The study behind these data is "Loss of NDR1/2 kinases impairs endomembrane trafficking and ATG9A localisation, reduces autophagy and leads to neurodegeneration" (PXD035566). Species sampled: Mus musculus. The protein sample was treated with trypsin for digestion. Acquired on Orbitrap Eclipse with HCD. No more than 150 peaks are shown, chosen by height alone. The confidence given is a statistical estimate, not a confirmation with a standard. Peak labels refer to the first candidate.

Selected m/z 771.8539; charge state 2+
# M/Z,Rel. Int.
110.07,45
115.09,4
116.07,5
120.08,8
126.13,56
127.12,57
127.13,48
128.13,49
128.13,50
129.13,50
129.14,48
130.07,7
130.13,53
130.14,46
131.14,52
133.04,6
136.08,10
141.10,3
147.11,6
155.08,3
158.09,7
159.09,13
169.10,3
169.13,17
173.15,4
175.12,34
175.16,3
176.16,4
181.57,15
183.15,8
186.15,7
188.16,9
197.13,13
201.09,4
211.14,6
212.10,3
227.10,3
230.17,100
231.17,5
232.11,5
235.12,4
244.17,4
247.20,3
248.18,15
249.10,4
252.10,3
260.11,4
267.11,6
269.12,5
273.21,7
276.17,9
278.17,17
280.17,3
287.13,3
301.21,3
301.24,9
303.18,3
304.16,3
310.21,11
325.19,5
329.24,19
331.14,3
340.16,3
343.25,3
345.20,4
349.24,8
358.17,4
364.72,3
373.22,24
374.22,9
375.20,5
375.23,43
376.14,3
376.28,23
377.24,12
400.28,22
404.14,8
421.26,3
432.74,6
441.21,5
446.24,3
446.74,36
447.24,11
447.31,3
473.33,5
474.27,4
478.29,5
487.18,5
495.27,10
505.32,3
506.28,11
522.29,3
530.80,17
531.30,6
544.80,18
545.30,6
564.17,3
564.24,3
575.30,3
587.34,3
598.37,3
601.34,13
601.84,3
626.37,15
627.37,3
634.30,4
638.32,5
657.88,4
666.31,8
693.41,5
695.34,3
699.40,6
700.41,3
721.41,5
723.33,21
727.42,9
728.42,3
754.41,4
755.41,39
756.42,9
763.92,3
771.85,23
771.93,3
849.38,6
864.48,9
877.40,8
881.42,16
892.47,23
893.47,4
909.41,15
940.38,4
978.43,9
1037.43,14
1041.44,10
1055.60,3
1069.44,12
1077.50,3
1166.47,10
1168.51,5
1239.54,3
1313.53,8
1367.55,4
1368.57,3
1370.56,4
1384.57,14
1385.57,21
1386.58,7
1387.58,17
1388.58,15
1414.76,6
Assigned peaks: 230.17 tag ion, 127.12 reporter ion, 126.13 reporter ion, 130.13 reporter ion, 131.14 reporter ion, 129.13 reporter ion, 128.13 reporter ion, 128.13 reporter ion, 127.13 reporter ion, 129.14 reporter ion, 130.14 reporter ion, 175.12 y1, 771.85 parent++, 723.33 b4, 881.42 a5, 909.41 b5, 1037.43 y8, 159.09 W immonium, 1069.44 b6, 377.24 b1, 506.28 b2, 1166.47 y9, 1041.44 a6, 666.31 b3, 349.24 a1, 120.08 F immonium, 877.40 y7, 158.09 y1-NH3, 133.04 C(cam) immonium, 1168.51 b7, 638.32 a3, 231.17 tag ion 13C, 375.20 y3, 478.29 a2, 358.17 y3-NH3, 634.30 y5, 474.27 y4, 287.13 y2-NH3, 1239.54 b8, 695.34 a4, 304.16 y2
ID: (+229.16)-FEC(+57.02)GWC(+57.02)VAER
How sure: secure
PTMs: a TMT 6/10/11-plex tag on the N-terminus, carbamidomethylation on C3 and carbamidomethylation on C6; Elemental formula: C64[13C]4H100N17[15N]O19S2; Precursor mass error: -1.7 ppm; Intensity explained: 50%; Bond coverage: 9 of 9; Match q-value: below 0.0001; Observed mass: 1541.693 Da; Stretches of unproven order: none